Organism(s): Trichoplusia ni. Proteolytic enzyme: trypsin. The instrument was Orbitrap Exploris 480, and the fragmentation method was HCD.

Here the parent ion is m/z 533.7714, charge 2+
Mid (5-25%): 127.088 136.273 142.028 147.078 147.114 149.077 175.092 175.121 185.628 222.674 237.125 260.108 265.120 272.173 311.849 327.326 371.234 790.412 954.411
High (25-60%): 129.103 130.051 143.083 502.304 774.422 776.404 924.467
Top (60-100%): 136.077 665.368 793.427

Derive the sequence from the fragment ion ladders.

The uncharged mass of the precursor at m/z 533.7714 (2+) is 1065.528 Da.

y ladder, read from the C-terminal end, beginning with water plus a proton (19.018):
y1 147.114: +128.096 = K
y? 502.304: +355.190 = an open gap
y? 665.368: +163.064 = Y
y? 793.427: +128.059 = Q
y? 924.467: +131.040 = M
The last y ion falls 142.07 short of MH+, which corresponds to perhaps A + A

What the steps support is {142.07}MQY{355.190}K; they leave the rest open.

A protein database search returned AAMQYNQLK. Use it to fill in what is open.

142.07 Da is AA, whose residues add up to 142.074.
355.190 Da is NQL, whose residues add up to 355.186.
The whole peptide comes to 1065.528 Da, against 1065.528 measured.

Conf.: confident, 99%
Ions assigned: 147.114 [y1], 502.304 [y4], 665.368 [y5], 793.427 [y6], 924.467 [y7], 143.083 [b2], 129.103 [y1-H2O], 371.234 [y3-NH3], 776.404 [y6-NH3], 260.108 [int(MQ)], 136.077 [immonium Y]